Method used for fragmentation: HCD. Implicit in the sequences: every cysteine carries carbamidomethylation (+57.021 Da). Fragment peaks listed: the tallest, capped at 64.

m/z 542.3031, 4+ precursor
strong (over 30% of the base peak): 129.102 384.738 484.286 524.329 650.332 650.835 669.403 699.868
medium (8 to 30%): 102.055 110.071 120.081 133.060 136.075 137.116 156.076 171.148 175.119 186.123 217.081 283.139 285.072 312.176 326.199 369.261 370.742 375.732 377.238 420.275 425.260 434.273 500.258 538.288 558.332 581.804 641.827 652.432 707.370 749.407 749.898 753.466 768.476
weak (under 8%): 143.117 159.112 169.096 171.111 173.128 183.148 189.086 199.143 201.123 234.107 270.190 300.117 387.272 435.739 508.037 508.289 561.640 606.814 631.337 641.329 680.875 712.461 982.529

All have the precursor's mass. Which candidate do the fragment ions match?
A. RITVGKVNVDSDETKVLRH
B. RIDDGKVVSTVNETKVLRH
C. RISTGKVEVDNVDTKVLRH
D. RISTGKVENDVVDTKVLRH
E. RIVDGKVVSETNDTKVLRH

Candidate E. b and y ion matches: 10 for A, 9 for B, 10 for C, 10 for D and 21 for E.

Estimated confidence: confident, 99%
Identified fragments:
102.055 imm E
110.071 imm H
156.076 y1
171.148 int VV-CO
186.123 int GK
189.086 int SE-CO
199.143 int VV
217.081 int SE
270.190 b2
312.176 y2
326.199 b6-H2O²⁺
369.261 b3
375.732 b7-H2O²⁺
377.238 y6²⁺
384.738 b7²⁺
425.260 y3
434.273 b8²⁺
484.286 b4
524.329 y4
561.640 y15³⁺
606.814 y10²⁺
641.329 y11-H2O²⁺
641.827 y11-NH3²⁺
650.332 y11²⁺
650.835 y11²⁺+i
652.432 y5
669.403 b6
699.868 y12²⁺
707.370 b13²⁺
749.407 y13²⁺
753.466 y6
768.476 b7
982.529 y8